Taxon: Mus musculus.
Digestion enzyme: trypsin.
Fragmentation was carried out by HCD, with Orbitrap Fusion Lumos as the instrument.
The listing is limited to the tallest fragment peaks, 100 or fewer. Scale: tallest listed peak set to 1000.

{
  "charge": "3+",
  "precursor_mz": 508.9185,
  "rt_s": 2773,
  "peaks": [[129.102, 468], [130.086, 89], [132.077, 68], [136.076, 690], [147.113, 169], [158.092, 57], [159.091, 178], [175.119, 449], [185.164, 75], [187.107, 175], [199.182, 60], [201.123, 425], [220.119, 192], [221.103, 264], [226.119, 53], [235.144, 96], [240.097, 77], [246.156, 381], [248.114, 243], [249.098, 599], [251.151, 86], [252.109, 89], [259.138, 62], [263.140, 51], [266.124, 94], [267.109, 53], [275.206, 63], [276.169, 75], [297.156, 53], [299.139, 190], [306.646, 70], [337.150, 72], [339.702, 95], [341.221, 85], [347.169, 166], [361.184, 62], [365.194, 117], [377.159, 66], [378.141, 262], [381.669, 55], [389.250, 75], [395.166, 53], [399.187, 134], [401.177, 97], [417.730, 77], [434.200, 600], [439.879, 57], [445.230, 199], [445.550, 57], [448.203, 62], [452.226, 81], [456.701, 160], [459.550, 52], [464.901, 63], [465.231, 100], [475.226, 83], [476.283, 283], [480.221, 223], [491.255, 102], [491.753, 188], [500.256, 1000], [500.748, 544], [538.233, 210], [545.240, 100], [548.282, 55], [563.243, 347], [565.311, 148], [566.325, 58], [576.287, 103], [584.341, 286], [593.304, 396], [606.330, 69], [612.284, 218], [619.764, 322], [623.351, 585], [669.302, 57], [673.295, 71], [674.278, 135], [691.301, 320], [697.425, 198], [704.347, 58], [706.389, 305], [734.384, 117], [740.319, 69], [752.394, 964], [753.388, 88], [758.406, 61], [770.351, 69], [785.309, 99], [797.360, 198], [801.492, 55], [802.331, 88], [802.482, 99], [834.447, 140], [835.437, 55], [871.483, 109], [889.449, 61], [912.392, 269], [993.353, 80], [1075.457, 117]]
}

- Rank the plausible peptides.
  DLNHLLQQESGN[+0.9840]R, 0.98

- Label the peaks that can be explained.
  175.119 y1 | 347.169 y3 | 434.200 y4 | 563.243 y5 | 691.301 y6 | 480.221 b4 | 593.304 b5 | 297.156 b5^2 | 706.389 b6 | 834.447 b7 | 417.730 b7^2 | 158.092 y1-17 | 673.295 y6-18 | 674.278 y6-17 | 337.150 y6-18^2 | 802.331 y7-17 | 401.177 y7-18^2 | 201.123 a2 | 452.226 a4 | 565.311 a5 | 365.194 int LNH

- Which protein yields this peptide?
  ERC protein 2 (Erc2, Q6PH08), residues 237 to 249.

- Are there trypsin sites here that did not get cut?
  No, none.

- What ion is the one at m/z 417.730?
  The ion observed at m/z 417.730 is b7^2. It represents the first 7 residues (DLNHLLQ), charge 2+.

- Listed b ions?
  b4, b5, b6 and b7.